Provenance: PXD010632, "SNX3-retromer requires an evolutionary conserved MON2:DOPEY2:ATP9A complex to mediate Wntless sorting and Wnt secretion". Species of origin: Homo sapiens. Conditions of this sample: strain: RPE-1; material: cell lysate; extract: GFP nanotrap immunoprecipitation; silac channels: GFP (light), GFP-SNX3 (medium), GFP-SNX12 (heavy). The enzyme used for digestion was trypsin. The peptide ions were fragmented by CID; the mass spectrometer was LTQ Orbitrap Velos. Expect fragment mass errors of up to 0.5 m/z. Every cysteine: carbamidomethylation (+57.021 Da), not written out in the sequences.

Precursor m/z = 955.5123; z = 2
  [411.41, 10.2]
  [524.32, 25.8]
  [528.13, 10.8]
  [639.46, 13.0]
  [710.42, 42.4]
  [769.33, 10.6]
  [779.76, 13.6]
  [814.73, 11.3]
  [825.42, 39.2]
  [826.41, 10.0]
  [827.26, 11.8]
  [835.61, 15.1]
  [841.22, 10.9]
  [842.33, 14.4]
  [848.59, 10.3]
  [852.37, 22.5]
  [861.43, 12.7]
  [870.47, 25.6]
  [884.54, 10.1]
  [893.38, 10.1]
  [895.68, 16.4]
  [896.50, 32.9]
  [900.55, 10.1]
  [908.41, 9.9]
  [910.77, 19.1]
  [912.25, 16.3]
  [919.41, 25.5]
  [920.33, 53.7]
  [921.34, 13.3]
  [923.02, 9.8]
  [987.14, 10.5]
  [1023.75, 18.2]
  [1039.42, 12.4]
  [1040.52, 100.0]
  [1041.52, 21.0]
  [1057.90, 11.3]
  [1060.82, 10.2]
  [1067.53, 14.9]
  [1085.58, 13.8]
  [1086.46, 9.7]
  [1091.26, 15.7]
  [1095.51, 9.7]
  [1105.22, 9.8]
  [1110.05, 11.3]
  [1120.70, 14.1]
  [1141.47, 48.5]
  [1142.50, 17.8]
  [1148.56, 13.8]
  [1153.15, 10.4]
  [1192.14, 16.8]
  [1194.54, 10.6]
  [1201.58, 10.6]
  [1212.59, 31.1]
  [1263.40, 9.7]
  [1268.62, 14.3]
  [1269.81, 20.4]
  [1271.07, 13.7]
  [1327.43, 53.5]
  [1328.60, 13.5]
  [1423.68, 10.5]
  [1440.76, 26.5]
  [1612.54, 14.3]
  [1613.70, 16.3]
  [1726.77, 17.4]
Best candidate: AVEGLLDATSGADADLLLR[+10.0083] - 99%
Mods: a heavy SILAC label on R19 | Formula: C75[13C]6H138N18[15N]4O30 | Precursor mass error: +3.6 ppm | Matched intensity: 53% | Cleavages seen: 11 of 18 | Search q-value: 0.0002 | Source protein: CCR4-NOT transcription complex subunit 1 (CNOT1, A5YKK6) | Protein's organism: Homo sapiens | Measured neutral mass: 1909.010 Da | Residues whose order the peaks leave open: V2-L5, S10-G11, L16-R19
Fragment annotation:
- y10, 1040.52
- y18++, 920.33
- y13, 1327.43
- y11, 1141.47
- y6, 710.42
- y7, 825.42
- y8, 896.50
- y12, 1212.59
- y14, 1440.76
- y4, 524.32
- b9 or y17++, 870.47
- b9-H2O, 852.37
- y10 13C, 1041.52
- y11 13C, 1142.50
- b12-H2O, 1067.53
- b12, 1085.58
- y13 13C, 1328.60
- y5, 639.46
- b8, 769.33
- y14-NH3, 1423.68
- y7 13C, 826.41
- b12 13C, 1086.46